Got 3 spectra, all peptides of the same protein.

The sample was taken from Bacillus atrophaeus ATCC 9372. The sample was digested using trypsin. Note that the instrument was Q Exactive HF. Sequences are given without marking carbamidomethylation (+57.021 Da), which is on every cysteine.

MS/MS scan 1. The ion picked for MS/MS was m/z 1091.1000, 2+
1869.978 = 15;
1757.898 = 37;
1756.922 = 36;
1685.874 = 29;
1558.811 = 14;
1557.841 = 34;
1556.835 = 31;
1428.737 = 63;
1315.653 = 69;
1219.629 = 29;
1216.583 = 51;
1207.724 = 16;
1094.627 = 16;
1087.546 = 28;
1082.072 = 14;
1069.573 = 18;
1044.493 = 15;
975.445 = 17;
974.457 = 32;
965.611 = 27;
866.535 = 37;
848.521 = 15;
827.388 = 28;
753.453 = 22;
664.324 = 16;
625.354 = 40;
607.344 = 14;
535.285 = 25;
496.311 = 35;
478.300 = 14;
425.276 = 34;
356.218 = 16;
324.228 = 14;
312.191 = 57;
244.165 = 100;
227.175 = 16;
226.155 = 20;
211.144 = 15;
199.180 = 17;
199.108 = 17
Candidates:
1. TPILAEKLVELFYESGFPK - 99%
Peak labels:
- b2, 199.108
- int. IL-28, 199.180
- int. PI, 211.144
- y2-18, 226.155
- int. IL, 227.175
- y2, 244.165
- b3, 312.191
- int. PIL, 324.228
- b4, 425.276
- b5-18, 478.300
- b5, 496.311
- y5, 535.285
- b6-18, 607.344
- b6, 625.354
- y6, 664.324
- b7, 753.453
- y7, 827.388
- b8-18, 848.521
- b8, 866.535
- b9, 965.611
- y8, 974.457
- precursor-18^2+, 1082.072
- y9, 1087.546
- b10, 1094.627
- b11, 1207.724
- y10, 1216.583
- y11, 1315.653
- y12, 1428.737
- y13, 1556.835
- y13 M+1, 1557.841
- y14, 1685.874
- y15, 1756.922
- y16, 1869.978

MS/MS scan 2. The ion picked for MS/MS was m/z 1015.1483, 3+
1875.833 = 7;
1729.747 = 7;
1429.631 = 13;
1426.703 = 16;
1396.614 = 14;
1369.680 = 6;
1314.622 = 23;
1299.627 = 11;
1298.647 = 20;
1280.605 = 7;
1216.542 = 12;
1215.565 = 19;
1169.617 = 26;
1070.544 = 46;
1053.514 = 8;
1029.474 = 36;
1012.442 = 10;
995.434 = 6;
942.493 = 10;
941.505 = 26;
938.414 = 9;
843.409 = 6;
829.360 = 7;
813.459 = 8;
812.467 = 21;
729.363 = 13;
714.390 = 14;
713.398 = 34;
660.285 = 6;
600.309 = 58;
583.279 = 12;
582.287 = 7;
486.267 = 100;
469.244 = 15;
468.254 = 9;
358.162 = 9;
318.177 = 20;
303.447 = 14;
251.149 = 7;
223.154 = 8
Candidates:
1. KMQNNINGEWVDSTGAEVEEVINPANGK - 99%
Peak labels:
- y3, 318.177
- int. EVE, 358.162
- y5-17, 469.244
- y5, 486.267
- y6-17, 583.279
- y6, 600.309
- y7, 713.398
- b6, 729.363
- y8, 812.467
- b15-17^2+, 829.360
- b7, 843.409
- y9, 941.505
- b9-17, 1012.442
- b9, 1029.474
- y10-17, 1053.514
- y10, 1070.544
- y11, 1169.617
- b10, 1215.565
- y12, 1298.647
- b11, 1314.622
- y13, 1369.680
- y14, 1426.703
- b12, 1429.631

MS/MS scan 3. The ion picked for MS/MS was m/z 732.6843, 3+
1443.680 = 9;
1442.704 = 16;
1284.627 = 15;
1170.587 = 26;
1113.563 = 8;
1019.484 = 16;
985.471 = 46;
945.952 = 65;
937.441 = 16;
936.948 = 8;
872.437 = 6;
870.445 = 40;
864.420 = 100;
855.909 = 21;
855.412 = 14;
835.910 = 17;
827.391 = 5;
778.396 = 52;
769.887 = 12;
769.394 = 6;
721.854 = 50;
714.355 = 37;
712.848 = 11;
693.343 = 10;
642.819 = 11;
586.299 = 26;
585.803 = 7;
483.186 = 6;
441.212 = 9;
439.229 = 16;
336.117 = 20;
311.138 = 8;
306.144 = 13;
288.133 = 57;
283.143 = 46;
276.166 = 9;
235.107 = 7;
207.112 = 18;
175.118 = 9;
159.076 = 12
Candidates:
1. ASFYGDLGTNGKDGVQFYTR - 99%
Peak labels:
- b2, 159.076
- y1, 175.118
- int. SF-28, 207.112
- int. SF, 235.107
- y2, 276.166
- int. FY-28, 283.143
- b3-18, 288.133
- b3, 306.144
- int. FY, 311.138
- int. YGD, 336.117
- y3, 439.229
- int. FYGD, 483.186
- y10^2+, 585.803
- y4, 586.299
- y11^2+, 642.819
- y12^2+, 693.343
- y13-18^2+, 712.848
- y5, 714.355
- y13^2+, 721.854
- y14-18^2+, 769.394
- y14-17^2+, 769.887
- y14^2+, 778.396
- y15-17^2+, 827.391
- y15^2+, 835.910
- y16-18^2+, 855.412
- y16-17^2+, 855.909
- y16^2+, 864.420
- y7, 870.445
- y17-18^2+, 936.948
- y17-17^2+, 937.441
- y17^2+, 945.952
- y8, 985.471
- y18^2+, 1019.484
- y9, 1113.563
- y10, 1170.587
- y11, 1284.627
- y13, 1442.704

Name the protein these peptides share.
Malonate-semialdehyde dehydrogenase (iolA, A0ABN3Z6U2).

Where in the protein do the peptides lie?
KMQNNINGEWVDSTGAEVEEVINPANGK (8-35), TPILAEKLVELFYESGFPK (183-201), ASFYGDLGTNGKDGVQFYTR (456-475).

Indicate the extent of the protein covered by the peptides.
67 of 484 residues; coverage 14%.